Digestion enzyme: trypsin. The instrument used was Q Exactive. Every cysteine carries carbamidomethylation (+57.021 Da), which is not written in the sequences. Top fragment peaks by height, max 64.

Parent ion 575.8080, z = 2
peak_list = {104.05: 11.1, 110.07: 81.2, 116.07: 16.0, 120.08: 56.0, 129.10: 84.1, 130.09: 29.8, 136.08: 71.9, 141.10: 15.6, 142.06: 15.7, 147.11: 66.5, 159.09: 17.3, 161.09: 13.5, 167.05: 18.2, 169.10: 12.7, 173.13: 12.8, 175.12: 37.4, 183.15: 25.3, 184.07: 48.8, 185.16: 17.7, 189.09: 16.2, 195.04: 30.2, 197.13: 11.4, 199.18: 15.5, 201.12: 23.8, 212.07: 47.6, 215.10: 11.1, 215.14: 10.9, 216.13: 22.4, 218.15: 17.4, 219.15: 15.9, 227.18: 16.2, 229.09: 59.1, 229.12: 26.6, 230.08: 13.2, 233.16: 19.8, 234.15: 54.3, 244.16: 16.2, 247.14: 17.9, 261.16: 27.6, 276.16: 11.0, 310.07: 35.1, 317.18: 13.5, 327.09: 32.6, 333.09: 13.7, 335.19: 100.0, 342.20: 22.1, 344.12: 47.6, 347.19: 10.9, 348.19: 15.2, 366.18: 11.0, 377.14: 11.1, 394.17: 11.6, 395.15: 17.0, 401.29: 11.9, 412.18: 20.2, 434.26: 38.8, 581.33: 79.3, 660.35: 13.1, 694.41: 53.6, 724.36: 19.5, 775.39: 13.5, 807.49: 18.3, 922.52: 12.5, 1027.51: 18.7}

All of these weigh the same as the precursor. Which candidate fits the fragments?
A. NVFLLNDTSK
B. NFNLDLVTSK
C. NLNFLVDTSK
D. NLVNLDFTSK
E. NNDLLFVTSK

It's E: NNDLLFVTSK.

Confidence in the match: 0.99
Peak labels:
147.11 y1
234.15 y2
335.19 y3
434.26 y4
581.33 y5
694.41 y6
807.49 y7
922.52 y8
229.09 b2
344.12 b3
129.10 y1-H2O
130.09 y1-NH3
216.13 y2-H2O
317.18 y3-H2O
212.07 b2-NH3
327.09 b3-NH3
161.09 int. TS-CO
173.13 int. VT-CO
189.09 int. TS
199.18 int. LL-CO
201.12 int. VT
219.15 int. FV-CO
227.18 int. LL
229.12 int. DL
230.08 int. ND
233.16 int. LF-CO
247.14 int. FV
261.16 int. LF
342.20 int. DLL
348.19 int. FVT
120.08 imm(F)